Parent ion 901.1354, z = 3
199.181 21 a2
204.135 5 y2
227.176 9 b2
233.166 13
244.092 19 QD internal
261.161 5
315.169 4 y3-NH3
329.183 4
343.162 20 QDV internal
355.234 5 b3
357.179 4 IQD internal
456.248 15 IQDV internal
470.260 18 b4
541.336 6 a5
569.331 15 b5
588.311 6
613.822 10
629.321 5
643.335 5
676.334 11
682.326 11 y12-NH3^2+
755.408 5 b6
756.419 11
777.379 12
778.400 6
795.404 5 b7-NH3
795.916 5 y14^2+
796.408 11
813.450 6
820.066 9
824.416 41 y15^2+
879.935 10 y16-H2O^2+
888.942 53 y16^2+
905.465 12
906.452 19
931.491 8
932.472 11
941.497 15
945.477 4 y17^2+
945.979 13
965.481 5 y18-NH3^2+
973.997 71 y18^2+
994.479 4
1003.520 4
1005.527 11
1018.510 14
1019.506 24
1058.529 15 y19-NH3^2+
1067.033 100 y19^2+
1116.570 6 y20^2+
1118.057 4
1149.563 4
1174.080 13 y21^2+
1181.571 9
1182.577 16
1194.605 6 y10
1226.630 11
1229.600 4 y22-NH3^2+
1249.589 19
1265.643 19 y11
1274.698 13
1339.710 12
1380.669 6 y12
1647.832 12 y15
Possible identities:
1. LIQDVWGIEGPIDAAFTRINC(cam)QGK | 99%
PTMs: carbamidomethylation on C21 | Elemental formula: C120H189N33O36S | Error: +5.5 ppm | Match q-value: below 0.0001 | Protein match: Vitronectin (Vtn, P29788) | Measured neutral mass: 2700.384 Da | Order not shown by the fragments: P11-I12, A15-Q22, G23-K24

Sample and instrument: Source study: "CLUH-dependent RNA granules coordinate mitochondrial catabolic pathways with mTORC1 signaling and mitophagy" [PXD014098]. Sampled organism(s): Mus musculus. Recorded for this sample: material: primary hepatocytes; genotype: liver-specific Cluh knockout. Digestion protease: trypsin. Acquired on Q Exactive with HCD.